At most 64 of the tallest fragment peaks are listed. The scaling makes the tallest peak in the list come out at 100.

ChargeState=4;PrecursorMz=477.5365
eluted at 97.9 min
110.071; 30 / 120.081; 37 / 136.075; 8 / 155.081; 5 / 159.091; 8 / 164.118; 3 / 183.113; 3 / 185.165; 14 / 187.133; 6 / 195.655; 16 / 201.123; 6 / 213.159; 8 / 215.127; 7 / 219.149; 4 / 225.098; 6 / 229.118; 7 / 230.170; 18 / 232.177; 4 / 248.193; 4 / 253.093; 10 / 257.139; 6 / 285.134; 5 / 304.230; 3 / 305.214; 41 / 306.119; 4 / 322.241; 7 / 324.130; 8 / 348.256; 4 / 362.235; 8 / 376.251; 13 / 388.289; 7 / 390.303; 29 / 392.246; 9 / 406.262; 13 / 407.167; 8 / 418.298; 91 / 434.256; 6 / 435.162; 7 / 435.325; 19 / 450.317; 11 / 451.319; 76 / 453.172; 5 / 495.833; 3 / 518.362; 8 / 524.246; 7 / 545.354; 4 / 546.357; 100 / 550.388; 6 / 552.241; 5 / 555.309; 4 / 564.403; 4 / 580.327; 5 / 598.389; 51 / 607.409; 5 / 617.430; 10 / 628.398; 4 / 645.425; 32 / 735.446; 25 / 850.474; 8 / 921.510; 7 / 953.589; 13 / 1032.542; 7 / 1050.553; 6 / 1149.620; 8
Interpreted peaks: 546.36 b2, 418.30 b1, 451.32 y1, 598.39 y2, 305.21 cleaved tag, 120.08 immonium F, 645.43 b3, 110.07 immonium H, 390.30 a1, 735.45 y3, 185.17 int VL-CO, 253.09 int DH, 617.43 a3, 324.13 int ADH, 213.16 int VL, 1149.62 y7, 850.47 y4, 518.36 a2, 921.51 y5, 229.12 int VE, 1032.54 y6-H2O, 257.14 int HF-CO, 201.12 int VE-CO, 1050.55 y6, 225.10 int DH-CO, 285.13 int HF, 453.17 int EADH, 628.40 b3-NH3
Peptide candidates:
1. [+304.2071]-IQVLVEADHFK[+304.2071], high
Mods: a TMTpro tag on the N-terminus and a TMTpro tag on K11; Formula: C76[13C]14H145N17[15N]4O23; Monoisotopic mass: 1906.1173 Da; Intensity explained: 71%; Bond coverage: 10 of 10; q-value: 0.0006; Protein: Galectin-3 (Lgals3, P16110); Position in protein: 214-224; Species: Mus musculus; Observed mass: 1906.117 Da; Stretches of unproven order: none

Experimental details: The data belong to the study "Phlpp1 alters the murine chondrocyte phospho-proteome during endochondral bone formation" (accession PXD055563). Taxonomy: Mus musculus. Recorded for this sample: material: chondrocytes; extract: total protein (unenriched); fraction: 12. Protease used: trypsin. MS/MS acquired on Orbitrap Fusion Lumos.